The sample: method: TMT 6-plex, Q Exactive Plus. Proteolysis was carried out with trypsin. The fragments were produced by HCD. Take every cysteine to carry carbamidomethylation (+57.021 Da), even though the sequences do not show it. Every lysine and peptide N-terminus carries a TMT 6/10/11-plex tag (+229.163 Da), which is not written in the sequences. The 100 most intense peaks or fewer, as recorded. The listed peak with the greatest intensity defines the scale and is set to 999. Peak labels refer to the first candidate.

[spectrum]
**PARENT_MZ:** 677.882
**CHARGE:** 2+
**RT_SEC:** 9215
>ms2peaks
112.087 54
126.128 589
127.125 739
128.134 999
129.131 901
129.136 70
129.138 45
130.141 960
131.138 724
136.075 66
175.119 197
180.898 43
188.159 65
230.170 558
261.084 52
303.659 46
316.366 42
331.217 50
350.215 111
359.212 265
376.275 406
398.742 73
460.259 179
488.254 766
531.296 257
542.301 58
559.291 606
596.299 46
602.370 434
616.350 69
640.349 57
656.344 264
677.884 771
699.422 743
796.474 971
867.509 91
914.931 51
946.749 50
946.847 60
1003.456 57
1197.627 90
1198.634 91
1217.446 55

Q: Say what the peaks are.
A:
y1 +K 376.275
y3 +PE 602.370
y4 +P 699.422
y4++ 350.215
y5 +P 796.474
y5++ 398.742
y6 +A 867.509
b1 +E 359.212
b2 +E 488.254
b3 +A 559.291
b4 +P 656.344
a1 331.217
a2 460.259
a3 531.296
prec++ 677.884
whole tag 230.170
tag reporter 126.128
tag reporter 127.125
tag reporter 128.134
tag reporter 129.131
tag reporter 129.136
tag reporter 129.138
tag reporter 130.141
tag reporter 131.138

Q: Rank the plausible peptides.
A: EEAPPPEK
Probability correct: 98%

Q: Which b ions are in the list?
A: b1, b2, b3 and b4.

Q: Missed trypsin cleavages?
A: No.

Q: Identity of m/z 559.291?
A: The peak at m/z 559.291 belongs to b3, i.e. the first 3 residues (EEA), charge 1+.

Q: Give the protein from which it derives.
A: TRAF3-interacting protein 1 (CHLRE_11g467739v5, A8JBY2), residues 142 to 149.